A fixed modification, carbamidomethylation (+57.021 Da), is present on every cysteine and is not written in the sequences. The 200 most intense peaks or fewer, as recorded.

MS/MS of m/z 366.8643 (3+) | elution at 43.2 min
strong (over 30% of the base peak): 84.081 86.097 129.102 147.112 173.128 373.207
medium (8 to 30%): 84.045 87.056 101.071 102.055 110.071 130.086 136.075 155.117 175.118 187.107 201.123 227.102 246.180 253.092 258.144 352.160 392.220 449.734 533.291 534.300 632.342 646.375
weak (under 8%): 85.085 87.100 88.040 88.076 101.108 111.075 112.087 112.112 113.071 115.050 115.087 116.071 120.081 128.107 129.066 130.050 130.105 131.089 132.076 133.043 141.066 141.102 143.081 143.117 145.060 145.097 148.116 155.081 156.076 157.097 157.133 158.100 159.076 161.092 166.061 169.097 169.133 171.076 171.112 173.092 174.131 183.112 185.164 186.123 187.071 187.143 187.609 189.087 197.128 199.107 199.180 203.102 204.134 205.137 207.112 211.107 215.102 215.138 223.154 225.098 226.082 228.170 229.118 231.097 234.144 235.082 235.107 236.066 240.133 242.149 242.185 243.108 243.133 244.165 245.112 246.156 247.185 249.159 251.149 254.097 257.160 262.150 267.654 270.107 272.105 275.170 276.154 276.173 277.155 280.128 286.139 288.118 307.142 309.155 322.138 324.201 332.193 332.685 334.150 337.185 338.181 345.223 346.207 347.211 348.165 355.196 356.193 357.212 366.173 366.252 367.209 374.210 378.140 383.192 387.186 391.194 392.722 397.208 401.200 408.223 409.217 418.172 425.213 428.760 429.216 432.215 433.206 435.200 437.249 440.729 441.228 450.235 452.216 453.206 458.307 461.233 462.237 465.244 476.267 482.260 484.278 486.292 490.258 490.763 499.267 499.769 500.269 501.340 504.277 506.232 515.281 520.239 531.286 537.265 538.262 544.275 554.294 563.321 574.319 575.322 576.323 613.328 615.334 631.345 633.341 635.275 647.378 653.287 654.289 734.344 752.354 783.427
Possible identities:
1. TVDHLGTEVK: high
PTMs: none | Calculated mass: 1097.5717 Da | Mass error: -0.6 ppm | Matched intensity: 52% | Bond coverage: 8 of 9 | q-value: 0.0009 | From protein: Placenta-specific protein 9 (PLAC9, Q5JTB6) | Protein's organism: Homo sapiens
What each peak is: 147.11 y1+, 246.18 y2+, 476.27 y4+, 533.29 y5+, 646.38 y6+, 783.43 y7+, 392.22 y7++, 449.73 y8++, 499.27 y9++, 201.12 b2+, 453.21 b4+, 129.10 y1-H2O+, 130.09 y1-NH3+, 228.17 y2-H2O+, 357.21 y3-H2O+, 515.28 y5-H2O+, 258.14 y5-H2O++, 440.73 y8-H2O++, 490.26 y9-H2O++, 183.11 b2-H2O+, 435.20 b4-H2O+, 173.13 a2+, 425.21 a4+, 270.11 int. GTE-H2O, 288.12 int. GTE, 352.16 int. VDH, 366.17 int. DHL, 387.19 int. GTEV, 401.20 int. LGTE, 409.22 int. HLGT, 465.24 int. VDHL, 84.05 E-H2O immonium, 84.08 K-NH3 immonium, 86.10 L/I immonium, 88.04 D immonium, 101.11 K immonium, 102.06 E immonium, 110.07 H immonium, 85.09 K-NH3 immonium isotope, 87.10 L/I immonium isotope, 111.08 H immonium isotope, 130.11 y1-H2O+ isotope, 131.09 y1-NH3+ isotope, 148.12 y1+ isotope, 174.13 a2+ isotope, 247.19 y2+ isotope, 392.72 y7++ isotope, 441.23 y8-H2O++ isotope, 450.24 y8++ isotope, 490.76 y9-H2O++ isotope, 499.77 y9++ isotope, 500.27 y9++ 2nd isotope, 647.38 y6+ isotope
Probably mixed in: NQLKELPEK, charge 3, m/z 366.88; its peaks: 243.11 b2+, 276.15 y2+, 356.19 b3+, 373.21 y3+, 486.29 y4+, 613.33 b5+, 615.33 y5+

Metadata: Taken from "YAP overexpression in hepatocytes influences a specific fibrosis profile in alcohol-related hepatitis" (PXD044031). Organism of origin: Homo sapiens. The study examines fibrogenesis in severe alcohol-related hepatitis and how YAP-activated hepatocytes influence myofibroblast stimulation. Bulk proteomics compared soluble and insoluble protein fractions of liver tissue from patients with severe alcohol-related hepatitis, alcohol-related cirrhosis and healthy controls. Experimental condition: material: liver tissue; extract: insoluble fraction (RIPA pellet re-extraction). The enzyme used for digestion was trypsin. Instrument used: Q Exactive Plus. Fragmentation used: HCD.